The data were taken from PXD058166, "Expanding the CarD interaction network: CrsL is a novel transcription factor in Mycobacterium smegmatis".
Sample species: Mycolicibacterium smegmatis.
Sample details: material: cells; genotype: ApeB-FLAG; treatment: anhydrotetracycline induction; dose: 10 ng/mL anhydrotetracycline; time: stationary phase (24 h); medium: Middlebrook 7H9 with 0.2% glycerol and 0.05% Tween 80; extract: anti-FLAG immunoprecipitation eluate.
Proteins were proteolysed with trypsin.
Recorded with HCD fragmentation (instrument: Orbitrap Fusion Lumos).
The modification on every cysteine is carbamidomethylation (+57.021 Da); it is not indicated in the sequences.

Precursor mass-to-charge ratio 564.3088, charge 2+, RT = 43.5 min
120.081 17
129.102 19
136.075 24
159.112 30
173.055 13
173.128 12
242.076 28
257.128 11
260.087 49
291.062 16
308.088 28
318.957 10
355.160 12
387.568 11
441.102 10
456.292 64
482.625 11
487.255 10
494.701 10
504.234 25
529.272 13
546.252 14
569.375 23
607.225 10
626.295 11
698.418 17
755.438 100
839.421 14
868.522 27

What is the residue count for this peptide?
11 residues in total.

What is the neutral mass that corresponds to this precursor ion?
1126.603 Da, obtained as 2 × (m/z − 1.00728).

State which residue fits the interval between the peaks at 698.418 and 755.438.
Here the gap is 57.020, a match for glycine (G) with its residue mass of 57.021.

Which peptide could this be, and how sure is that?
1) DGSLGELPAIR	0.99

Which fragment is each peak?
456.292 y4, 569.375 y5, 698.418 y6, 755.438 y7, 868.522 y8, 173.055 b2, 260.087 b3, 242.076 b3-H2O, 355.160 b4-H2O

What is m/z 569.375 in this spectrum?
Peak at m/z 569.375, assigned y5: the last 5 residues (LPAIR), charge 1+.

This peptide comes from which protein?
NUDIX hydrolase (MSMEI_2862, I7G7W3), residues 341 to 351.

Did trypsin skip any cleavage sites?
No, none.

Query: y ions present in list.
y4, y5, y6, y7 and y8.